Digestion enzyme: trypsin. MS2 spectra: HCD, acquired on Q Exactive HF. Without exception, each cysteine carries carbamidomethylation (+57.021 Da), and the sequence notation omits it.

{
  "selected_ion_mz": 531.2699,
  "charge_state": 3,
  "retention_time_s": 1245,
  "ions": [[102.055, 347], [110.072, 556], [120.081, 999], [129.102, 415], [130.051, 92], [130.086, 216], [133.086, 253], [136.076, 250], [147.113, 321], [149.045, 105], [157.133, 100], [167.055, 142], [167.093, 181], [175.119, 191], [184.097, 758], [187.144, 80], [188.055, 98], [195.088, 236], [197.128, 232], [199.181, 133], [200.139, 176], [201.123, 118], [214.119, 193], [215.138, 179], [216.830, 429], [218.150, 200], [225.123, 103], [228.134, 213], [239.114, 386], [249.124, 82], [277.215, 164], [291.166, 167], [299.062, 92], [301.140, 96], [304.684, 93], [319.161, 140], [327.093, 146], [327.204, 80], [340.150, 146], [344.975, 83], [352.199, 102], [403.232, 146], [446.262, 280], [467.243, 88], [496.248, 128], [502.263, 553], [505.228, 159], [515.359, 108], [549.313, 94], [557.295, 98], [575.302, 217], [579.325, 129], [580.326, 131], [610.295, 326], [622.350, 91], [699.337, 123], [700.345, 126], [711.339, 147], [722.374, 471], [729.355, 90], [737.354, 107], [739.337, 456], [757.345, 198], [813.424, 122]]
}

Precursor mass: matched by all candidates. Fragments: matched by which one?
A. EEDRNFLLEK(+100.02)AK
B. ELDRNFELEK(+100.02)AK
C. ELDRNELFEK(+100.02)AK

ELDRNELFEK(+100.02)AK, option C.

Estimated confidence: 0.99
Fragment matches: 147.113 y1, 218.150 y2, 446.262 y3, 575.302 y4, 722.374 y5, 757.345 b6, 129.102 y1-H2O, 130.086 y1-NH3, 200.139 y2-H2O, 201.123 y2-NH3, 557.295 y4-H2O, 225.123 b2-H2O, 340.150 b3-H2O, 496.248 b4-H2O, 249.124 b4-NH3++, 610.295 b5-H2O, 739.337 b6-H2O, 102.055 a1, 215.138 a2, 729.355 a6, 505.228 int(FEK(+100.02)), 120.081 imm. F